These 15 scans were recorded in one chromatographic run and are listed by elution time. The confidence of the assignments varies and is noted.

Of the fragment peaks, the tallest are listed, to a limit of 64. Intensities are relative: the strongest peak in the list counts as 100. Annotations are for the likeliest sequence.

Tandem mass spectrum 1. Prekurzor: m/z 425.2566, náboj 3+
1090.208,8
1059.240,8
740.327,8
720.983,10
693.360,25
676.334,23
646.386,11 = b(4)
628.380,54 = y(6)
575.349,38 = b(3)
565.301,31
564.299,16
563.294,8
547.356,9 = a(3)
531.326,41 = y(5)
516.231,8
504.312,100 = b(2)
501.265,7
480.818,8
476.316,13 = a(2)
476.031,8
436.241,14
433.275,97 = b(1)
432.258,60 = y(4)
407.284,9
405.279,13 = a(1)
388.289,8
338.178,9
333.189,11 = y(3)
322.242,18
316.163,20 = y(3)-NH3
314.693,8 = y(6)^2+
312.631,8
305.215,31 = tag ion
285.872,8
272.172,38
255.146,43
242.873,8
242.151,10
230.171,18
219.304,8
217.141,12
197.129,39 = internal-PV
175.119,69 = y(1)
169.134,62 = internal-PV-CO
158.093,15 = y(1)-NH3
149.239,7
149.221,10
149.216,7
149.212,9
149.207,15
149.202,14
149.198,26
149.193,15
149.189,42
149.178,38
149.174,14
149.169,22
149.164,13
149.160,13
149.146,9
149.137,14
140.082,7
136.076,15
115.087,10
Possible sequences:
- [+304.2071]-QAAAPVVSAR (99%)

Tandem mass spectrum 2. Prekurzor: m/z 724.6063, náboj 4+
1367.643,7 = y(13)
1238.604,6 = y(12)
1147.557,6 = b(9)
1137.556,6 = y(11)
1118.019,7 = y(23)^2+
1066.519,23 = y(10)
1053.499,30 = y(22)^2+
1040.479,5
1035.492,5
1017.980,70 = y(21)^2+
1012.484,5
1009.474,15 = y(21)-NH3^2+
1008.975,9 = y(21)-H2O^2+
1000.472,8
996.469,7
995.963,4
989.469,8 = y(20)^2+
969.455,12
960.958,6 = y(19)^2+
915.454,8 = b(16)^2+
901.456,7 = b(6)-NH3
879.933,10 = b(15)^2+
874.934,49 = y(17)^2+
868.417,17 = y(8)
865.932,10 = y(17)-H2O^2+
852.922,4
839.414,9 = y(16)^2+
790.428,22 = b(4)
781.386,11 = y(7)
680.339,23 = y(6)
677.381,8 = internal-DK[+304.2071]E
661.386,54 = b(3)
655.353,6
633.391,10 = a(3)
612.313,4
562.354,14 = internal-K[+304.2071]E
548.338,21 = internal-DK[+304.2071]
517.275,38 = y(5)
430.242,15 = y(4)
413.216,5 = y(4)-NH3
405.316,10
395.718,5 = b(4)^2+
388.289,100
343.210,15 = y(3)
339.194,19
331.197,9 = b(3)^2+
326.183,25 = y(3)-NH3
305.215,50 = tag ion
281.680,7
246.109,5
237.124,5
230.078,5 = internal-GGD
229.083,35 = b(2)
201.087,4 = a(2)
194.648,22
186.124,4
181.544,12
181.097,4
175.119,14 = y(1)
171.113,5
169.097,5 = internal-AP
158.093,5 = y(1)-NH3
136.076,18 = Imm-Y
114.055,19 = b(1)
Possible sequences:
- [+42.0106]-ADK[+304.2071]EAGGGDAGPRETAPTSTYSSPAR (99%)

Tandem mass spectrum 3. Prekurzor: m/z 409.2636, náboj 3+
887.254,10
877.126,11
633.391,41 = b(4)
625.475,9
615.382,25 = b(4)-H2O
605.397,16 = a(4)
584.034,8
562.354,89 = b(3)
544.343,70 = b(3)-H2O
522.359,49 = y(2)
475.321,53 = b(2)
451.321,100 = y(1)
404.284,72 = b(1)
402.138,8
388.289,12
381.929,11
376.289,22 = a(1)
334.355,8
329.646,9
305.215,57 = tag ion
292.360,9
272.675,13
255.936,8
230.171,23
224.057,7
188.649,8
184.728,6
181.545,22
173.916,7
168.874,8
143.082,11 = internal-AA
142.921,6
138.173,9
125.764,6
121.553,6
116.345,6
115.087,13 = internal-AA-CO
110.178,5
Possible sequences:
- [+304.2071]-VASAAAK[+304.2071] (98%)

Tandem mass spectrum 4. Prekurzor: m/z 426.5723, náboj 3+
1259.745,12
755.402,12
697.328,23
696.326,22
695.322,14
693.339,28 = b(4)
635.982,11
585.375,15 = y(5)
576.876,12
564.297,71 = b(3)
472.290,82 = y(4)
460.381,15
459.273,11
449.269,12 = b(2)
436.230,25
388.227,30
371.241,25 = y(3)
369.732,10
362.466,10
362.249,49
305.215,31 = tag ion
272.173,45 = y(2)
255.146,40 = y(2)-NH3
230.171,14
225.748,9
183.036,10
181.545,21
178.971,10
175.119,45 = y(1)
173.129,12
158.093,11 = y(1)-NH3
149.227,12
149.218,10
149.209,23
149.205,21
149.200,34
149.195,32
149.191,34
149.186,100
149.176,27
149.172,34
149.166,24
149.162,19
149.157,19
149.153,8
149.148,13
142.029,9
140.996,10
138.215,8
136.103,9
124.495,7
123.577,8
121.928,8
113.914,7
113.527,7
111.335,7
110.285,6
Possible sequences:
- [+304.2071]-GSDELTVPR (99%)

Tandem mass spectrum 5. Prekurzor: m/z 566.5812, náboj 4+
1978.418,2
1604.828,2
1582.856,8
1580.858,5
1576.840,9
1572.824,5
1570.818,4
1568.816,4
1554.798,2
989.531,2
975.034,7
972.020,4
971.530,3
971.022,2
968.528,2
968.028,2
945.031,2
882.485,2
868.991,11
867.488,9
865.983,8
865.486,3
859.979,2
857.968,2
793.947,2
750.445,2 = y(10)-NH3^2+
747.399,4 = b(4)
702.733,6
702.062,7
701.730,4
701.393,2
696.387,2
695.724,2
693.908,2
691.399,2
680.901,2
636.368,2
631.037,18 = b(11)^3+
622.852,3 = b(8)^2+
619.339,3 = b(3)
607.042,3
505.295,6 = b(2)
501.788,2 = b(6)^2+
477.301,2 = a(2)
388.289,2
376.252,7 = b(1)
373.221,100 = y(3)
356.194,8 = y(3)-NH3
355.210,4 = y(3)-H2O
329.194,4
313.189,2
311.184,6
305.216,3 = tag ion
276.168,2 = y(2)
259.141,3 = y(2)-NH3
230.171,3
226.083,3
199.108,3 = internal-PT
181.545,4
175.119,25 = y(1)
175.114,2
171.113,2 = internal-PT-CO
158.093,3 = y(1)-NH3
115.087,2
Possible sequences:
- [+304.2071]-AENQVRLEVK[+304.2071]DPTR (99%)

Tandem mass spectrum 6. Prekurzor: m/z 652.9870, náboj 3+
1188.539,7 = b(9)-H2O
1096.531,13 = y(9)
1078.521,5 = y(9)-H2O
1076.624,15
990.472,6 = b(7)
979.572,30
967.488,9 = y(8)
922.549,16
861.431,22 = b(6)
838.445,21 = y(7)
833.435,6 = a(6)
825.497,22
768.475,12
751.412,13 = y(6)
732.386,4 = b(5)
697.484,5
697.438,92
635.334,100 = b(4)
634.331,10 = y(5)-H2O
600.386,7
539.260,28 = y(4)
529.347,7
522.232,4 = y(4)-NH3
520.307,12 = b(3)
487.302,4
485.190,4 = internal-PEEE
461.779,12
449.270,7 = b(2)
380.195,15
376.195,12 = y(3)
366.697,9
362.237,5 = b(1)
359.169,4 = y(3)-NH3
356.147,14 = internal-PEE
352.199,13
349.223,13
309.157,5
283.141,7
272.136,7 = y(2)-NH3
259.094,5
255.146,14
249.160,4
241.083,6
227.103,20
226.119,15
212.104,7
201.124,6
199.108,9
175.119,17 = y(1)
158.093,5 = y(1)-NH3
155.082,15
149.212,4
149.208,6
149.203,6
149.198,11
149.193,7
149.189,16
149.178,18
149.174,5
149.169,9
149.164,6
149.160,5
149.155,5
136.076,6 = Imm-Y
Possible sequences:
- [+304.2071]-GSADPEEESVLYSNR (99%)

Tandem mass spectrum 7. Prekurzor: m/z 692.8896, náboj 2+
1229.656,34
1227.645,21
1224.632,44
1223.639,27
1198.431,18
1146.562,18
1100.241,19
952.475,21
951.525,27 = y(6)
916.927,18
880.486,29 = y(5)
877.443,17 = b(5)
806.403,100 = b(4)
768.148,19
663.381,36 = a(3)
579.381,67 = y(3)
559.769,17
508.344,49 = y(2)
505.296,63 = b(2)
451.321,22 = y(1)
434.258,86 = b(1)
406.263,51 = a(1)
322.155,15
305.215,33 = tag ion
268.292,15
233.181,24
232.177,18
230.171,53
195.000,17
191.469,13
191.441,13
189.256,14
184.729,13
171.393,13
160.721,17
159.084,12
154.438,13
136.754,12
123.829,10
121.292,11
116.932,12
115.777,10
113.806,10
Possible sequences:
- [+304.2071]-EAWDAGK[+304.2071] (99%)

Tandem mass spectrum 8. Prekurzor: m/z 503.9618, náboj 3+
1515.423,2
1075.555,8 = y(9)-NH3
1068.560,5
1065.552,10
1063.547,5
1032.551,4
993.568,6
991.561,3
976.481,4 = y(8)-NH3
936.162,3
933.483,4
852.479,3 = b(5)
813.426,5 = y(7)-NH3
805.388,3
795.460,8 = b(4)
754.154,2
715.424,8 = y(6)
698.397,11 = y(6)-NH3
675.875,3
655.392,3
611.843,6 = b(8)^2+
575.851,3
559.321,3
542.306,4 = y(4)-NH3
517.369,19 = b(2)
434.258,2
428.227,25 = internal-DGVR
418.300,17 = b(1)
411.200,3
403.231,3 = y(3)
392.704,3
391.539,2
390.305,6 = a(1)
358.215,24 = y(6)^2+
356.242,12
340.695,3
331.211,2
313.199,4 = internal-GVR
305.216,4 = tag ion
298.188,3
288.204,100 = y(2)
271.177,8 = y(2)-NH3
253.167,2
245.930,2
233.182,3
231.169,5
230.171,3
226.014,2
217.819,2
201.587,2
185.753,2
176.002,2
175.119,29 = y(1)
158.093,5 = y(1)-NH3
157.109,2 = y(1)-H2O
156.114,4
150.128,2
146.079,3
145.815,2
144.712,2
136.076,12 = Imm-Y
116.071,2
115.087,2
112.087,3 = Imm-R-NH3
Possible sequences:
- [+304.2071]-LVYDGVRDIR (99%)

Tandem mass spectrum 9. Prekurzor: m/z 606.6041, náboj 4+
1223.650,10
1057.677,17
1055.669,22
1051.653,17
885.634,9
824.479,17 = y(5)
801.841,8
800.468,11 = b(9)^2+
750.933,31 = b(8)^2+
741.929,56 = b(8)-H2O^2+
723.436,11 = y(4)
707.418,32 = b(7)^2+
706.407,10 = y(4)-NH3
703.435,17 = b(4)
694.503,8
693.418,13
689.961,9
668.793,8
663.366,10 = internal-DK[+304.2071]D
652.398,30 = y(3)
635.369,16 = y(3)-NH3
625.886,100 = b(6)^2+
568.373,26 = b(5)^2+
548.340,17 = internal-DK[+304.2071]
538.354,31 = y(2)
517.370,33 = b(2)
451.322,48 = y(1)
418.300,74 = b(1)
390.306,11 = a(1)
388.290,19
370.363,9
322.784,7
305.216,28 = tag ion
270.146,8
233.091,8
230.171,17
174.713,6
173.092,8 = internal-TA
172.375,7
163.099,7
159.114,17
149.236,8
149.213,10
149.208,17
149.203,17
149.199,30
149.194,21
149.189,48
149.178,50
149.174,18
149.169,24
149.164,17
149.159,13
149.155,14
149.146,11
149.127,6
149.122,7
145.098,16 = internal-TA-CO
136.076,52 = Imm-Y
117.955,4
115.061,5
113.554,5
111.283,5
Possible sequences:
- [+304.2071]-IVADK[+304.2071]DYSVTANSK[+304.2071] (99%)

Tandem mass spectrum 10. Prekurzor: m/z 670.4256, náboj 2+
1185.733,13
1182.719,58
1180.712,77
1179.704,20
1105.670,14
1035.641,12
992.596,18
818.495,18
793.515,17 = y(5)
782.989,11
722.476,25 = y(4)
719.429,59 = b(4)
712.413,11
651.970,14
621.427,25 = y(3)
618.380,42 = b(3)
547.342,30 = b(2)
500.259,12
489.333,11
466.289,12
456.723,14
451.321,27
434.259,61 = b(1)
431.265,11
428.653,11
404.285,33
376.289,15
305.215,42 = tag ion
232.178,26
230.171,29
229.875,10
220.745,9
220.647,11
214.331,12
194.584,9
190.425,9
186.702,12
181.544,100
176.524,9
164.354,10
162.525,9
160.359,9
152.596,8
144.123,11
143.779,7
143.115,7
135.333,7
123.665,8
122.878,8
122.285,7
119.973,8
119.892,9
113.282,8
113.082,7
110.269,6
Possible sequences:
- [+304.2071]-ELATK[+304.2071]LG (75%)

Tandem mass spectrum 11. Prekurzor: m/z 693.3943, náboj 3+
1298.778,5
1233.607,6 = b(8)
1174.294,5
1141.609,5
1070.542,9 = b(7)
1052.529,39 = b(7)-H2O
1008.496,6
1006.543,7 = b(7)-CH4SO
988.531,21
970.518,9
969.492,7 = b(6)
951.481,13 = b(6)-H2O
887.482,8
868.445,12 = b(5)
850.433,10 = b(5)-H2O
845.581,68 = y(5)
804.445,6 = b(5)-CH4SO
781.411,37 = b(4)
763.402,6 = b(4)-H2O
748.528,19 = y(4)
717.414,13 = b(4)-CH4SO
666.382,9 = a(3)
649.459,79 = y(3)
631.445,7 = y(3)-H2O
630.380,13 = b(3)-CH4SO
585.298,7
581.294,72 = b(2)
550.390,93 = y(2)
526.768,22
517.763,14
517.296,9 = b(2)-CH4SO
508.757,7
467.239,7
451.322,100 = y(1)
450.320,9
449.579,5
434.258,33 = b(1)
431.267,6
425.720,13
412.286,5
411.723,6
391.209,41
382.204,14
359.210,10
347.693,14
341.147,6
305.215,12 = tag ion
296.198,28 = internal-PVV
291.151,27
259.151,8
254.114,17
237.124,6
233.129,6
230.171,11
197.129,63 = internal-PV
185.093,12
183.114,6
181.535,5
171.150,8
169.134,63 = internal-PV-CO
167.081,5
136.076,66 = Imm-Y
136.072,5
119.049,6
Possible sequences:
- [+304.2071]-EM[+15.9949]LSSTTYPVVVK[+304.2071] (99%)

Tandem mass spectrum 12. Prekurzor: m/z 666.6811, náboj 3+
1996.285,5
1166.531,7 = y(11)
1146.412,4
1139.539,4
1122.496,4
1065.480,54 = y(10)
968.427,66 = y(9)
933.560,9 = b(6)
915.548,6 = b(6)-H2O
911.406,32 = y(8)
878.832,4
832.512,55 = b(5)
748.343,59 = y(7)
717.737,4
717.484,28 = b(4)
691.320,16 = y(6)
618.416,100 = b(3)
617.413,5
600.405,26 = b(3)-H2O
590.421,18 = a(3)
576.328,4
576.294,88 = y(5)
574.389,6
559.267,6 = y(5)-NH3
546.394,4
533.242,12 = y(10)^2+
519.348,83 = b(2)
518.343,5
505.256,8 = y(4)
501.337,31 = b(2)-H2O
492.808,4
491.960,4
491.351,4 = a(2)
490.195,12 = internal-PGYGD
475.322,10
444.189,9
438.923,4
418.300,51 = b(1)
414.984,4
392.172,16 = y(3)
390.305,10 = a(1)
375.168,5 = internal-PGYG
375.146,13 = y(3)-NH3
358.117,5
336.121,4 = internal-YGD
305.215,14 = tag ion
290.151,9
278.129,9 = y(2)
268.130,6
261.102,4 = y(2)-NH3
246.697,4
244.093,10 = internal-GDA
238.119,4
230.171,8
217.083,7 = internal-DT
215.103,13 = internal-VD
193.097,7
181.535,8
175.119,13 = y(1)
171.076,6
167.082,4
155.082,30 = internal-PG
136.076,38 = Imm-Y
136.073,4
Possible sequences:
- [+304.2071]-LTVVDTPGYGDAINCR (99%)

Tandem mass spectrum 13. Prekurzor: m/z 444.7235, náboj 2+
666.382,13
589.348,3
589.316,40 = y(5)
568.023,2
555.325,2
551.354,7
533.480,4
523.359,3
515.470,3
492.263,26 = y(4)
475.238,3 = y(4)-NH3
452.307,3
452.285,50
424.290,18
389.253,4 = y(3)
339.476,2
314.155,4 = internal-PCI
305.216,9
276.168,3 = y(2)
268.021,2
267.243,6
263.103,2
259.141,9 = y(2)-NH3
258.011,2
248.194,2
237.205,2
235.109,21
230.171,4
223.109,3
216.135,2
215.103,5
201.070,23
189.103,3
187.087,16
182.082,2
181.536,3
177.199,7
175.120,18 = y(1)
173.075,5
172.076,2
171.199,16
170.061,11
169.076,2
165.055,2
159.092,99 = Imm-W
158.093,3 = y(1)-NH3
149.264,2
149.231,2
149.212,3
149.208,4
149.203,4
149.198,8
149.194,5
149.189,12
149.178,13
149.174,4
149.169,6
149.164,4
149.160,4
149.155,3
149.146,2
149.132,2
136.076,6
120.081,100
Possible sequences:
- [+42.0106]-AWPCITR (99%)

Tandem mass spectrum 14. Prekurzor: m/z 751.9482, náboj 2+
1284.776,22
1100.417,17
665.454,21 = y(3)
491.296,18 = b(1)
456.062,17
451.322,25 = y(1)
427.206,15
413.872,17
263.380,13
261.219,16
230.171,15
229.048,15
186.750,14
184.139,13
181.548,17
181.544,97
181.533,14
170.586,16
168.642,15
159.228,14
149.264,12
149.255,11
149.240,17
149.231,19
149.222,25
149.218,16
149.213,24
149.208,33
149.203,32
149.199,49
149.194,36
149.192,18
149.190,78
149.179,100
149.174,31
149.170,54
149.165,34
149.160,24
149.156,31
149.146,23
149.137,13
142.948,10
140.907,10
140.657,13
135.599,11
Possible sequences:
- [+304.2071]-WM[+15.9949]LSLTK[+304.2071] (90%)

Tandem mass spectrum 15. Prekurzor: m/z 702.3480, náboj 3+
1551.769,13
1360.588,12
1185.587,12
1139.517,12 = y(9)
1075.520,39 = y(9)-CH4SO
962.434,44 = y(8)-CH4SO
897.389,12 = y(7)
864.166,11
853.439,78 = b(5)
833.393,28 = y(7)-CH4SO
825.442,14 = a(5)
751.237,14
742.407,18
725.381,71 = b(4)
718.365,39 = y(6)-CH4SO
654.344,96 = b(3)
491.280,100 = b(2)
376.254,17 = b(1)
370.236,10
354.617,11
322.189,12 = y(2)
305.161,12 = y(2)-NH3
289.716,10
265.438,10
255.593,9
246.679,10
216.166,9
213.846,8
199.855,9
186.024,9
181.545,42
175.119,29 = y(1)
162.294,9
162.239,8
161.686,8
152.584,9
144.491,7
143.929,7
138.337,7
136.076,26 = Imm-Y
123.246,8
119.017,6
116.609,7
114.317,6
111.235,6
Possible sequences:
- [+304.2071]-ADYAQLLEDM[+15.9949]QNAFR (99%)

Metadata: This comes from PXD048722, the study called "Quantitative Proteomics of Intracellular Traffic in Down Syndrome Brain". Source organism: Mus musculus. Cortex synaptic (Triton-insoluble) fraction; urea/thiourea extraction, barocycler trypsin digestion, TMTpro 16plex labelling, high-pH reversed-phase fractionation with concatenation; nanoLC C18 on Orbitrap Eclipse with FAIMS (CV -45/-60/-75), HCD MS2. Conditions of this sample: strain: Ts65Dn x B6C3F1 offspring; material: cerebral cortex synaptic fraction; extract: Triton-insoluble synaptic fraction. The peptides come from proteins digested with trypsin.